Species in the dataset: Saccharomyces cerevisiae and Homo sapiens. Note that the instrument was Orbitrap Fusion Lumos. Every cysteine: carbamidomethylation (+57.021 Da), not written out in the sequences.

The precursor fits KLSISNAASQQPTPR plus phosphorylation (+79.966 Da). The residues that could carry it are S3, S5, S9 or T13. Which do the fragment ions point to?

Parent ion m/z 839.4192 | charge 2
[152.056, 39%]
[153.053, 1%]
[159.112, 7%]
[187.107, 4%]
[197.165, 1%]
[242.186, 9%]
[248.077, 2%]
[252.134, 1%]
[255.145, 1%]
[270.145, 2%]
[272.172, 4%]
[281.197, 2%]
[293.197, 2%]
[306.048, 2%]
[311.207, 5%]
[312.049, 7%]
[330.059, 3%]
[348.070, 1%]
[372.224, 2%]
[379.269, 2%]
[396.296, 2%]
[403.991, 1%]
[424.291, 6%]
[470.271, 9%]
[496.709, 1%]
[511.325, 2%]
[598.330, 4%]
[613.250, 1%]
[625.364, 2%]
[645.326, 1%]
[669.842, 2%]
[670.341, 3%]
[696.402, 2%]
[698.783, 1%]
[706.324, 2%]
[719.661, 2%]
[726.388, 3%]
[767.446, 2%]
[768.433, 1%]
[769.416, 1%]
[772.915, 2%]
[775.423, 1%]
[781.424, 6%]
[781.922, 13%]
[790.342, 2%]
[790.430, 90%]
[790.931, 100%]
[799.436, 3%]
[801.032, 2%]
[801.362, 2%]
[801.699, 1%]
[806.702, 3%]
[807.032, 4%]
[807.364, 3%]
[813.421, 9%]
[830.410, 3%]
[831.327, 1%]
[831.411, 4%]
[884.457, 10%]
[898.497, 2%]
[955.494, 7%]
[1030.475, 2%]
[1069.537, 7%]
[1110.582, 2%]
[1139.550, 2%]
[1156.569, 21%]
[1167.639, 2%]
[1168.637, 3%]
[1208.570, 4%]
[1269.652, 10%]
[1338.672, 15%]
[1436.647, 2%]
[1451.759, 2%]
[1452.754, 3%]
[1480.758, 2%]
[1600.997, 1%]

The site is S3, that is, KLS[Phospho]ISNAASQQPTPR. The observation of y11 at 1156.569 and y12 at 1269.652 is consistent with S3 and inconsistent with S5. It is S3, and not S9, that fits y8 at 884.457, y11 at 1156.569 and y12 at 1269.652. Supporting ion data: y8 at 884.457, y11 at 1156.569 and y12 at 1269.652. Fit: S3, not T13.

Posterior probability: 99%
Ion assignments:
* 272.172 = y2 +PR
* 470.271 = y4 +PT
* 598.330 = y5 +Q
* 726.388 = y6 +Q
* 813.421 = y7 +S
* 884.457 = y8 +A
* 955.494 = y9 +A
* 1069.537 = y10 +N
* 1156.569 = y11 +S
* 1269.652 = y12 +I
* 1436.647 = y13 +S[Phospho]
* 242.186 = b2 +KL
* 1208.570 = b11
* 255.145 = y2-NH3
* 1139.550 = y11-NH3
* 1338.672 = y13-H3PO4
* 669.842 = y13-H3PO4^2
* 1451.759 = y14-H3PO4
* 311.207 = b3-H3PO4
* 424.291 = b4-H3PO4
* 511.325 = b5-H3PO4
* 625.364 = b6-H3PO4
* 696.402 = b7-H3PO4
* 767.446 = b8-H3PO4
* 1110.582 = b11-H3PO4
* 790.430 = precursor-H3PO4^2
* 830.410 = precursor-H2O^2
* 670.341 = y13-H3PO4^2+i
* 790.931 = precursor-H3PO4^2+i
* 1452.754 = y14-H3PO4+i